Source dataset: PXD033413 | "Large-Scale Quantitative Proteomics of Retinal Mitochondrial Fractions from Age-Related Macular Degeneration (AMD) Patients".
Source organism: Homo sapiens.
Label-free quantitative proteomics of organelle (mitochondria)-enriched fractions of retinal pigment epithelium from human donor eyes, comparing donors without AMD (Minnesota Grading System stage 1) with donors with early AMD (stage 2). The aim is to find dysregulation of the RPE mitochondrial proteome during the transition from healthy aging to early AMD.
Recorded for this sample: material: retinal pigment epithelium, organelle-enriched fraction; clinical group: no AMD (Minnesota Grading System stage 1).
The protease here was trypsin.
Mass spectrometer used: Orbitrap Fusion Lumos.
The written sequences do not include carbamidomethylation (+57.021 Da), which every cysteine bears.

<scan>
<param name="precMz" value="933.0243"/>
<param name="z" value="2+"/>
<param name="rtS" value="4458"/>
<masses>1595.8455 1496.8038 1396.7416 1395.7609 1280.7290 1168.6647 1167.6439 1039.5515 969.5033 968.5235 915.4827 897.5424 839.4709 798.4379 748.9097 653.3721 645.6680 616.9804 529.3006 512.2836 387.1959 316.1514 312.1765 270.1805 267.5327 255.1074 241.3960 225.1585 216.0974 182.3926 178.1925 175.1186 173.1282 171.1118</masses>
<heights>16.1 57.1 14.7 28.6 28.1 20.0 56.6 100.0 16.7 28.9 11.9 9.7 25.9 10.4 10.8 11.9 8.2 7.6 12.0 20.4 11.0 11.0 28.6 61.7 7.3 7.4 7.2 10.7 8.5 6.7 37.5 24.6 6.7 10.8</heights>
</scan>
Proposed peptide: GLVVTDLKAESVVLEHR
Confidence in the match: high, 99%
Modifications: none | Calculated mass: 1864.0418 Da | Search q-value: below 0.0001 | Protein match: Chitinase domain-containing protein 1 (CHID1, Q9BWS9) | Protein's organism: Homo sapiens | Order taken from the database: G1-L2, S11-V12, V13-E15
Peak identities: 171.1118: b2, 175.1186: y1, 270.1805: b3, 312.1765: y2, 316.1514: internal-VTD, 653.3721: y5, 748.9097: y13++, 798.4379: y14++, 839.4709: y7, 897.5424: b9, 968.5235: y8, 1039.5515: y9, 1167.6439: y10, 1280.7290: y11, 1395.7609: y12, 1496.8038: y13